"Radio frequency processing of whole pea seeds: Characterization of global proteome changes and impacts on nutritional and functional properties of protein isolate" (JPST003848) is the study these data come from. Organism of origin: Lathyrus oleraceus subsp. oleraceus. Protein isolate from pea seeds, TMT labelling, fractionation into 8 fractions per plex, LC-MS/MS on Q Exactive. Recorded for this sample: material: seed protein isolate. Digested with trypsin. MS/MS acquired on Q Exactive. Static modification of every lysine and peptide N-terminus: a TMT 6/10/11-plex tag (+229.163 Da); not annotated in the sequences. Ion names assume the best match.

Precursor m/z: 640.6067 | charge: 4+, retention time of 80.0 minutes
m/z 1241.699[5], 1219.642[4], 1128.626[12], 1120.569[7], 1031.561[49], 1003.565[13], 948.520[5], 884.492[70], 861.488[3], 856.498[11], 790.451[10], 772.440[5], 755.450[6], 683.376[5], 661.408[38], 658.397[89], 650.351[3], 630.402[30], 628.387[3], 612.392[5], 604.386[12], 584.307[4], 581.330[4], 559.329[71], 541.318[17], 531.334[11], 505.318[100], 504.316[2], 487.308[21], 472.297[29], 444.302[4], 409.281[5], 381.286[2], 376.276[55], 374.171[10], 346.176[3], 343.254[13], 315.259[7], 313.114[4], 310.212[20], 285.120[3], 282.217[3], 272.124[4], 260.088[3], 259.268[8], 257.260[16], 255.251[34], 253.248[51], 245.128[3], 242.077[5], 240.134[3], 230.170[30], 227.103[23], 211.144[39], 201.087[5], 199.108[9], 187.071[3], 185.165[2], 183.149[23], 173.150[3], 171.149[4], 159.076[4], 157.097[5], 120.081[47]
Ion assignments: F immonium at 120.081, internal VG at 157.097, internal SA at 159.076, internal PL-CO at 183.149, internal EG at 187.071, internal PE-CO at 199.108, internal AE at 201.087, internal PL at 211.144, internal PE at 227.103, tag ion at 230.170, internal GDS-H2O at 242.077, internal FP at 245.128, internal GDS at 260.088, internal VGD at 272.124, internal PLV at 310.212, a1 at 315.259, b1 at 343.254, internal PEF at 374.171, y1 at 376.276, internal PLVV at 409.281, a2 at 444.302, b2 at 472.297, y2-H2O at 487.308, y2 at 505.318, a3 at 531.334, b3-H2O at 541.318, b3 at 559.329, internal PLVVGD at 581.330, internal PEFPL at 584.307, y3 at 604.386, a4 at 630.402, b4 at 658.397, y4 at 661.408, internal PEFPLV at 683.376, b5 at 755.450, y5-H2O at 772.440, y5 at 790.451, a6 at 856.498, y6 at 861.488, b6 at 884.492, y7 at 948.520, a7 at 1003.565, b7 at 1031.561, y9 at 1120.569, y10 at 1219.642, b9 at 1241.699
Putative peptide: IESVPEFPLVVGDSAEGVEK - 0.99
Chemical formula: C110[13C]8H189N23[15N]2O37
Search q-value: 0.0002
Precursor neutral mass: 2558.398 Da